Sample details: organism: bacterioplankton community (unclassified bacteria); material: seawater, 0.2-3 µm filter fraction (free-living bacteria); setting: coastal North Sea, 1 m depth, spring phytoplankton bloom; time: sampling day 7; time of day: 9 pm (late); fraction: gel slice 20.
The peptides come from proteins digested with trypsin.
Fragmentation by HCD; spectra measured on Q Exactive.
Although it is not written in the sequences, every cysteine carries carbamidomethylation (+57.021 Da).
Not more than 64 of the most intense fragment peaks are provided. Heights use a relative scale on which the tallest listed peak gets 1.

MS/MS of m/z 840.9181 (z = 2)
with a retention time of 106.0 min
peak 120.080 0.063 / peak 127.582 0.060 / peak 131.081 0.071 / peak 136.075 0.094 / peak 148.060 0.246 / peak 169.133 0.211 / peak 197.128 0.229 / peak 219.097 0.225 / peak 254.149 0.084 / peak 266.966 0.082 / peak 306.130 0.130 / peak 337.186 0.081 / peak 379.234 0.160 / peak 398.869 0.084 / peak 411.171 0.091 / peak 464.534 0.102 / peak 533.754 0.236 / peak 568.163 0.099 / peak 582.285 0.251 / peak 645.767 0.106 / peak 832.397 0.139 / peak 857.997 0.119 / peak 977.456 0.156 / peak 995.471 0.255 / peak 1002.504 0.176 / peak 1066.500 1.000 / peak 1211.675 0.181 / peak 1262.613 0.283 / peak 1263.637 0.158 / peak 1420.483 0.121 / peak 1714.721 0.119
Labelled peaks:
148.060 → y1
219.097 → y2
306.130 → y3
832.397 → b7
995.471 → b8
1066.500 → b9
533.754 → b9++
582.285 → b10++
1262.613 → b11
977.456 → b8-H2O
1002.504 → b9-CH4SO
169.133 → int. PV-CO
197.128 → int. PV
120.080 → immonium F
136.075 → immonium Y
Best match: IHFM(ox)LSSYAPVISAE
Probability: 98%
PTMs: oxidation on M4; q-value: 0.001; Specificity: one end was not made by the enzyme; Order not fixed by the main ion series: I1-S7